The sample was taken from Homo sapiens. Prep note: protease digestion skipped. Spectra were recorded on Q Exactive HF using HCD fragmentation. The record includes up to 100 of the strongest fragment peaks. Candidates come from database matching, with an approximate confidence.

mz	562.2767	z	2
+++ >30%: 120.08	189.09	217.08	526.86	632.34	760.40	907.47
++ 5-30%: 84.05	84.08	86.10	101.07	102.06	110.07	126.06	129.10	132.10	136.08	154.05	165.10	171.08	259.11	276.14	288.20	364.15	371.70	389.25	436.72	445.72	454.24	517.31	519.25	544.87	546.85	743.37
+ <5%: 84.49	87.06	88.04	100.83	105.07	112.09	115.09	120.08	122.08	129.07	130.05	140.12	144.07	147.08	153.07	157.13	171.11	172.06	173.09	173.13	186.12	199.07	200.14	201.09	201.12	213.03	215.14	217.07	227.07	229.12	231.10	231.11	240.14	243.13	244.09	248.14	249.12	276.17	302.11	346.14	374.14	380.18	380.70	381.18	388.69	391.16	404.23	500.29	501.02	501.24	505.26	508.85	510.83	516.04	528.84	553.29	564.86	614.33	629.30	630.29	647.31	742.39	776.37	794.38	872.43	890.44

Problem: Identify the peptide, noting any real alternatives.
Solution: SEFQDQTRI 0.99

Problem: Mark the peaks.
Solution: 84.05 imm E-H2O, 86.10 imm L/I, 88.04 imm D, 101.07 imm Q, 102.06 imm E, 112.09 imm R-NH3, 120.08 imm F, 132.10 y(1), 189.09 a(2), 199.07 b(2)-H2O, 217.08 b(2), 244.09 QD internal, 248.14 FQ-CO internal, 276.14 FQ internal, 288.20 y(2), 346.14 b(3)-H2O, 364.15 b(3), 371.70 y(6)-H2O²⁺, 380.70 y(6)²⁺, 389.25 y(3), 391.16 FQD internal, 445.72 y(7)-NH3²⁺, 454.24 y(7)²⁺, 500.29 y(4)-NH3, 501.24 DQTR internal, 517.31 y(4), 614.33 y(5)-H2O, 632.34 y(5), 742.39 y(6)-H2O, 743.37 y(6)-NH3, 760.40 y(6), 890.44 y(7)-NH3, 907.47 y(7)

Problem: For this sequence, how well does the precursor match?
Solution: The deviation from the calculated m/z of 562.2726 is +7.4 ppm.

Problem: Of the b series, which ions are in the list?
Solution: b2 and b3.

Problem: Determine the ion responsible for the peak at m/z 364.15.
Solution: The ion b(3) accounts for m/z 364.15: the first 3 residues (SEF), charge 1+.